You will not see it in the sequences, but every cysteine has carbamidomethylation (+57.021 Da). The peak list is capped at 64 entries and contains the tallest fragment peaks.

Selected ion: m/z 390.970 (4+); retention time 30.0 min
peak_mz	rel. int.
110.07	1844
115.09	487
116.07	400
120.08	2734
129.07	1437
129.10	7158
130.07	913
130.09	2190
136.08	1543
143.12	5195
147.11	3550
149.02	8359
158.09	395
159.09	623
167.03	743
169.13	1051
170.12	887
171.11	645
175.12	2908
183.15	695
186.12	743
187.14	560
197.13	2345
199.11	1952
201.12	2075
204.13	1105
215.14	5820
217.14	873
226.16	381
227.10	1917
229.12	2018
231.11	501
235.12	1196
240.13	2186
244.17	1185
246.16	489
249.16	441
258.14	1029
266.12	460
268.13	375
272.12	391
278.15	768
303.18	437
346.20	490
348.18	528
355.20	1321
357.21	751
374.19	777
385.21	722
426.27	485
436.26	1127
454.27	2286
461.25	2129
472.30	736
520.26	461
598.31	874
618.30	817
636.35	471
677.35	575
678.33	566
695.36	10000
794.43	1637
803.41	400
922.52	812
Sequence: AVEIPEKVPHSQAR 0.99
Modifications: none
Calculated mass: 1559.8420 Da
Matched intensity: 33%
Bonds covered: 8 of 13
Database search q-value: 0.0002
Species: Mus musculus
Precursor neutral mass: 1559.851 Da
Order not fixed by the main ion series: A1-V2, E3-E6, S11-Q12
Fragment annotation: immonium H 110.07 | a2 143.12 | y1-NH3 158.09 | b2 171.11 | y1 175.12 | y2 246.16 | y6++ 348.18 | internal PEK 355.20 | internal EKV 357.21 | internal PEKV 454.27 | y4 461.25 | y5 598.31 | y6-H2O 677.35 | y6-NH3 678.33 | y6 695.36 | y7 794.43 | y8 922.52

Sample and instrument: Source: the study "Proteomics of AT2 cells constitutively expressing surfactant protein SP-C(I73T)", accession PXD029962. Sample source (organism): Mus musculus. The sample: strain: C57BL/6J; material: isolated lung alveolar type 2 cells; genotype: Sftpc I73T knock-in with Emc3 deletion in AT2 cells (I73T/CreERT;Emc3 flox/flox). Protease for the digest: trypsin. Tandem mass spectra were obtained on Q Exactive HF by means of HCD fragmentation.